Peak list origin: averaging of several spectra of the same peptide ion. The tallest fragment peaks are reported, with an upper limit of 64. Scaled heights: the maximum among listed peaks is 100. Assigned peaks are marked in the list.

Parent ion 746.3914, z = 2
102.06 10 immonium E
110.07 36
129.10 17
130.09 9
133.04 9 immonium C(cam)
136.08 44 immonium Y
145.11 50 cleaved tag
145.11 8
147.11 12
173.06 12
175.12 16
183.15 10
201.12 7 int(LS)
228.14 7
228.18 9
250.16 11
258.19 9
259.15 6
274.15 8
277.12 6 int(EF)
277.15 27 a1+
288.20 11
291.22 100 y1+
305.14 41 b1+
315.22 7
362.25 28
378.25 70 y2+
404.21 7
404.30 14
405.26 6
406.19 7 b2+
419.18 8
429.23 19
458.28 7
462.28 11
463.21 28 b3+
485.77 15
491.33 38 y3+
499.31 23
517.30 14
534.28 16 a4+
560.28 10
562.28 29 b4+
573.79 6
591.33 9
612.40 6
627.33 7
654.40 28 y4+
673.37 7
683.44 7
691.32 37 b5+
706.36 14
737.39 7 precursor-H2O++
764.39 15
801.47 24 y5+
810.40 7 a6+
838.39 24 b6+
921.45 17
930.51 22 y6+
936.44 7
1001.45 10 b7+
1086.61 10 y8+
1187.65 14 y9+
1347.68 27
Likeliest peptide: [+144.1021]-C[+57.0215]TGVEFYLSK[+144.1021]
Match confidence: 0.99
PTMs: an iTRAQ 4-plex tag on the N-terminus, carbamidomethylation on C1 and an iTRAQ 4-plex tag on K10
Chemical formula: C62[13C]6H106N14[15N]2O19S
Calculated monoisotopic mass: 1490.7683 Da
Intensity explained: 59%
Stretches of unproven order: none

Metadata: The sample under study is from Plasmodium falciparum. Fragmentation = HCD.